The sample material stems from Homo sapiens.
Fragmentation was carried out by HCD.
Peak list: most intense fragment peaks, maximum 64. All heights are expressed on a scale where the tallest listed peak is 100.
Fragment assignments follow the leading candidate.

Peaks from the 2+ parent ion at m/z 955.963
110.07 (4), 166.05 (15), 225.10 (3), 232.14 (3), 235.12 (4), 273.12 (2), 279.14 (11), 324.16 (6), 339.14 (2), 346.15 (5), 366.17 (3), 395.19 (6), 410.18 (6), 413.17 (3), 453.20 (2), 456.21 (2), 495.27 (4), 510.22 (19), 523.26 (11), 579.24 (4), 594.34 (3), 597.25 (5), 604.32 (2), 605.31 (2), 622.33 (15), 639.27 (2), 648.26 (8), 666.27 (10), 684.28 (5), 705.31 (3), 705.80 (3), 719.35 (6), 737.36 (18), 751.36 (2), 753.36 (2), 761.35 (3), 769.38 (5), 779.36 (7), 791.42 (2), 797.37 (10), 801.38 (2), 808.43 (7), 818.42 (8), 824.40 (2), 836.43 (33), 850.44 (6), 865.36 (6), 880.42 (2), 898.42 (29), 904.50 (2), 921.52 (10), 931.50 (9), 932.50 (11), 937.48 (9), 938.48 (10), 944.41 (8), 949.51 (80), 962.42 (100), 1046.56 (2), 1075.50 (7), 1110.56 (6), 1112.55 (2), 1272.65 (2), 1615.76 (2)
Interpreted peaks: y1 +M[+15.9949] (166.05); y2 +I (279.14); y3 +S (366.17); y4 +S (453.20); y6 +AD (639.27); y8 +PE (865.36); y9 +P (962.42); y10 +L (1075.50); b2 +HS (225.10); b3 +N (339.14); b4 +A (410.18); b5 +L (523.26); b6 +V (622.33); b7 +D (737.36); b8 +V (836.43); b9 +L (949.51); b10 +P (1046.56); b12 +PE (1272.65); y9-64 (898.42); y9-18 (944.41); b6-18 (604.32); b6-17 (605.31); b7-18 (719.35); b8-18 (818.42); b9-18 (931.50); b16-17 (1615.76); a5 (495.27); a6 (594.34); a8 (808.43); a9 (921.52); SNA internal (273.12); PPE internal (324.16); PPEA internal (395.19); PEAD internal (413.17); PPEAD internal (510.22); PPEADS internal (597.25); Imm-H (110.07)
Leading candidate: HSNALVDVLPPEADSSIM[+15.9949] [firm, 99%]
PTMs: oxidation on M18; Theoretical neutral mass: 1909.9091 Da; Cleavages seen: 14 of 17; Protein match: 26S proteasome regulatory subunit 6B (PSMC4, P43686); Protein's organism: Homo sapiens